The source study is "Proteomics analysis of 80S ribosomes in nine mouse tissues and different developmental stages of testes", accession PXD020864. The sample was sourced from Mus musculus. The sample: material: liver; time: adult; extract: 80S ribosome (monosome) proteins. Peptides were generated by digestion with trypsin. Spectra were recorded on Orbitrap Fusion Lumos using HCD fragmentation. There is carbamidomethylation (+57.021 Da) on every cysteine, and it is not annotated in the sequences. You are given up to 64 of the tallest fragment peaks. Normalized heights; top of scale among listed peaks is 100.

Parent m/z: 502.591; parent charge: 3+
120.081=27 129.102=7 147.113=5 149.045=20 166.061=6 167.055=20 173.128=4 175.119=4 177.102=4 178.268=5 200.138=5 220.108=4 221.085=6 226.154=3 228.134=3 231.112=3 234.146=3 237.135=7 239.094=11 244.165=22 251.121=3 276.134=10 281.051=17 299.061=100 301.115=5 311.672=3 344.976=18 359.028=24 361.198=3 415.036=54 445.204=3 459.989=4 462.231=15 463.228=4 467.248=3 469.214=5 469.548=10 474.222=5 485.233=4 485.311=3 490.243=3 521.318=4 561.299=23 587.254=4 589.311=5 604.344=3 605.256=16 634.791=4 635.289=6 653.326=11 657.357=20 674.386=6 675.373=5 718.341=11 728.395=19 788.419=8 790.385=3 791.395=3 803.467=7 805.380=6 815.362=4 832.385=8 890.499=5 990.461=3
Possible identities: {"KSEEMLNIVNNSK": "confident, 99%"}
Formula: C62H108N18O23S; Calculated mass: 1504.7555 Da; Intensity explained: 21%; Precursor neutral mass: 1504.751 Da; Stretches of unproven order: K1-E4
Assigned peaks:
  561.299 y5
  657.357 y6-NH3
  605.256 b5
  462.231 y4
  718.341 b6
  788.419 y7
  832.385 b7
  129.102 y1-H2O
  674.386 y6
  147.113 y1
  474.222 b4
  815.362 b7-NH3
  587.254 b5-H2O
  445.204 y4-NH3
  234.146 y2